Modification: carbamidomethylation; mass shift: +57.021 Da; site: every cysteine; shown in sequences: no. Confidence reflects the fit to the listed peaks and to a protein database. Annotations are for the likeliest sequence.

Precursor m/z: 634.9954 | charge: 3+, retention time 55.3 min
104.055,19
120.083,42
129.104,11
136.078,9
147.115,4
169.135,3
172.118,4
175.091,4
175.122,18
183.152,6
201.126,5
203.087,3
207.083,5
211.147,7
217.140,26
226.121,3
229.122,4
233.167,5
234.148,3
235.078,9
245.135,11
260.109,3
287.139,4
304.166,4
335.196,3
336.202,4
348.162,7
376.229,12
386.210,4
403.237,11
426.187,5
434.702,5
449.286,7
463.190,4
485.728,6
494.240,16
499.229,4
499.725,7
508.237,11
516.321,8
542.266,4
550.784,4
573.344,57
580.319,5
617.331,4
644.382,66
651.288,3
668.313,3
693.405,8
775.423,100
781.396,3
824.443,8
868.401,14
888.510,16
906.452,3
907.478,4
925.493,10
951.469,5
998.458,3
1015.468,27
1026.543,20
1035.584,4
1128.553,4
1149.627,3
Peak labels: 104.055 is Imm-M | 120.083 is Imm-F | 136.078 is Imm-Y | 175.091 is internal MA-CO | 175.122 is y1 | 201.126 is internal SI | 203.087 is internal MA | 207.083 is a2 | 229.122 is internal ID | 235.078 is b2 | 260.109 is internal MAG | 287.139 is y2-NH3 | 304.166 is y2 | 348.162 is b3 | 386.210 is y3-NH3 | 403.237 is y3 | 426.187 is b7-NH3 2+ | 434.702 is b7 2+ | 463.190 is b4 | 499.229 is b8-H2O 2+ | 499.725 is b8-NH3 2+ | 508.237 is b8 2+ | 516.321 is y4 | 573.344 is y5 | 644.382 is y6 | 775.423 is y7 | 868.401 is b7 | 888.510 is y8 | 951.469 is b8-CH4SO | 1015.468 is b8 | 1035.584 is y9 | 1128.553 is b9 | 1149.627 is y10
Best match: M(ox)SIDKYNFIMAGLVER (confident, 99%)
Modified residues: oxidation on M1
Error: +13.9 ppm
Protein: Cysteine desulfurase (CKN69_11450, A0A2R8A114)
Protein positions: 92-107
Protein's organism: Carnobacterium divergens
Measured neutral mass: 1901.964 Da
Likely interfering peptide: MLTTMIELYR, charge 2, m/z 635.84; its peaks: 245.135 is b2 | 580.319 is y4 | 693.405 is y5 | 824.443 is y6 | 925.493 is y7 | 1026.543 is y8

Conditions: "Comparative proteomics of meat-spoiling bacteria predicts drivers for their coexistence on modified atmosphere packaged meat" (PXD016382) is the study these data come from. Conditions of this sample: material: bacterial cells; medium: meat simulation medium; time: exponential growth phase. Digested with trypsin. Spectra were recorded on Q Exactive HF-X using HCD fragmentation.